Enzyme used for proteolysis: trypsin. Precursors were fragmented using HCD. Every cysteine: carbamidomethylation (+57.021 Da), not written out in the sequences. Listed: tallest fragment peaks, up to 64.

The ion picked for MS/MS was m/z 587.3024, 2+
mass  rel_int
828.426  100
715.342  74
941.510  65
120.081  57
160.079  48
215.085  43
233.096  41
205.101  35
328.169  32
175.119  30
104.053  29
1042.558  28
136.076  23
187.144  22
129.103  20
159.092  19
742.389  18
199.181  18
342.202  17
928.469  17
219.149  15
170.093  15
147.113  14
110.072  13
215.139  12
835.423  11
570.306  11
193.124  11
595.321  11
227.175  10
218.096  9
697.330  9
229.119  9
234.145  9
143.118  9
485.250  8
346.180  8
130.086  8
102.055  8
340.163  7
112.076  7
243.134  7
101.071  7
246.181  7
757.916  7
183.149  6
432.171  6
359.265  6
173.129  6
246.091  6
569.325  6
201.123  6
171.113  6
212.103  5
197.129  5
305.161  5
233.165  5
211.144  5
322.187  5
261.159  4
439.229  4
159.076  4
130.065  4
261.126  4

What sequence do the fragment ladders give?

The neutral mass is 1172.590 Da for the 2+ precursor at m/z 587.3024.

y series, C-terminal residue first, counted from water plus a proton (19.018):
y1 175.119: +156.101 = R
y2 322.187: +147.068 = F
y3 485.250: +163.063 = Y
y5 715.342: +230.092 = a gap that could be E + T, or M + V
y6 828.426: +113.084 = L/I
y7 941.510: +113.084 = L/I
y8 1042.558: +101.048 = T
Last y ion to MH+: 131.04 = M

b series read N-terminus first; origin at a proton (1.007):
b2 233.096: +232.089 = a gap that could be M + T
b3 346.180: +113.084 = L/I

The steps fix MTLL[gap 230.092]YFR, where a mass stands for residues that they leave open. Mass does not tell L from I, so L stands for either.

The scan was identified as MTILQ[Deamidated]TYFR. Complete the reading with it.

The gap of 230.092 is Q[Deamidated]T, calculated 230.090.
Its calculated mass is 1172.590 Da, and the precursor gives 1172.590.

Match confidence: 99%
Explained peaks: imm(M) (104.053), imm(F) (120.081), imm(Y) (136.076), y1+ (175.119), internal-TI-CO (187.144), internal-TI-H2O (197.129), internal-IL-CO (199.181), a2+ (205.101), b2-H2O+ (215.085), internal-TI (215.139), internal-IL (227.175), b2+ (233.096), internal-LQ[Deamidated] (243.134), y2-NH3+ (305.161), y2+ (322.187), b3-H2O+ (328.169), b3+ (346.180), y3+ (485.250), y5-H2O+ (697.330), y5+ (715.342), y6+ (828.426), y7+ (941.510), y8+ (1042.558)
Another precursor seems to contribute: NMWFGLYSR, charge 2, m/z 587.28; its peaks: b2+ (246.091), b3+ (432.171), y5+ (595.321), y6+ (742.389), y7+ (928.469)